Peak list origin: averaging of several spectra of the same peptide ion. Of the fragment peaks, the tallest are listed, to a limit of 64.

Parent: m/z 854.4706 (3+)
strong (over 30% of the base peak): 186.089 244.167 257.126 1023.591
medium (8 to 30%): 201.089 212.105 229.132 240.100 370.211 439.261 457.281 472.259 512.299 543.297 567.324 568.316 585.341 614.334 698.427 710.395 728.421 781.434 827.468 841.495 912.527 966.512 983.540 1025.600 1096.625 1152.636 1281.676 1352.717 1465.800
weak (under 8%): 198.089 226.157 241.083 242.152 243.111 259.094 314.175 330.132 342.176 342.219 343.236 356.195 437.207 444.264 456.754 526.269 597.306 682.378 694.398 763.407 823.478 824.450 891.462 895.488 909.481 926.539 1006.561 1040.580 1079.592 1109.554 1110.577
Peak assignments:
* 186.089 = b2+
* 201.089 = int AE
* 212.105 = int PN
* 226.157 = y2-H2O+
* 229.132 = a3+
* 240.100 = b3-NH3+
* 241.083 = int EE-H2O
* 242.152 = int IQ
* 243.111 = int QN
* 244.167 = y2+
* 257.126 = b3+
* 259.094 = int EE
* 314.175 = int LAE
* 330.132 = int AEE
* 342.176 = int QNV
* 342.219 = a4+
* 343.236 = y3+
* 356.195 = int IQN
* 370.211 = b4+
* 439.261 = int PVEI
* 457.281 = y4+
* 472.259 = int PNLF
* 512.299 = y9++
* 543.297 = int PNLFA
* 567.324 = int PVEIQ
* 568.316 = y5-NH3+
* 585.341 = y5+
* 614.334 = int PNLFAA
* 694.398 = b7+
* 698.427 = y6+
* 781.434 = y14-NH3++
* 827.468 = y7+
* 926.539 = y8+
* 966.512 = b10-NH3+
* 983.540 = b10+
* 1006.561 = y9-NH3+
* 1023.591 = y9+
* 1079.592 = b11-NH3+
* 1096.625 = b11+
* 1152.636 = y10+
* 1281.676 = y11+
* 1352.717 = y12+
* 1465.800 = y13+
ID: NAALPNLFAALLAEEPVEIQNVPK - very strong
PTMs: none
Order not fixed by the main ion series: N1-A2, P5-L7, F8-A10, P23-K24

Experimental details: The sample was prepared from Escherichia coli. Fragmentation method: HCD.